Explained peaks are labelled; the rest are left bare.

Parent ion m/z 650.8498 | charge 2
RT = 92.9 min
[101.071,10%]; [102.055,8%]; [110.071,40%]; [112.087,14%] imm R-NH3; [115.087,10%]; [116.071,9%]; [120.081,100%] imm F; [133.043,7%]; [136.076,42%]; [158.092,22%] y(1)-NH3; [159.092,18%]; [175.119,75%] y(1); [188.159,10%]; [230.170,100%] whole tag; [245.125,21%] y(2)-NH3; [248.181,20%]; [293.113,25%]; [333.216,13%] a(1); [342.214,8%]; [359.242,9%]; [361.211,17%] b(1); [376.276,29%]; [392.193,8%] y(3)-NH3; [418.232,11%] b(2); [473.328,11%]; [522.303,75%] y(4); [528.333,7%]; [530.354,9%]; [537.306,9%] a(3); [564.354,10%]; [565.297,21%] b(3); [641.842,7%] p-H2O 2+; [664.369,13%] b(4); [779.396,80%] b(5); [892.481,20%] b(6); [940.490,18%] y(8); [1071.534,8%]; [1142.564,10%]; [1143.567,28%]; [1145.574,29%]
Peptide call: [TMT6plex]-MGFVDLFSR
Match probability: 99%
Other possibilities: none close
Modifications: a TMT 6/10/11-plex tag on the N-terminus; Molecular formula: C57[13C]4H94N13[15N]O15S; Mass error: +0.2 ppm; Source protein: Serpin family A member 4 (SERPINA4, A0A8C0QCK2); Location: 330-338; Observed mass: 1299.685 Da; Order not shown by the fragments: F7-S8

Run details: This one is from Canis lupus. Serum proteins reduced, alkylated, acetone precipitated, trypsin digested, TMT six-plex labeled, combined with internal standard pool; nanoLC C18 120 min gradient, Q Exactive Plus DDA Top8. Sample conditions: material: serum. The protein sample was treated with trypsin for digestion.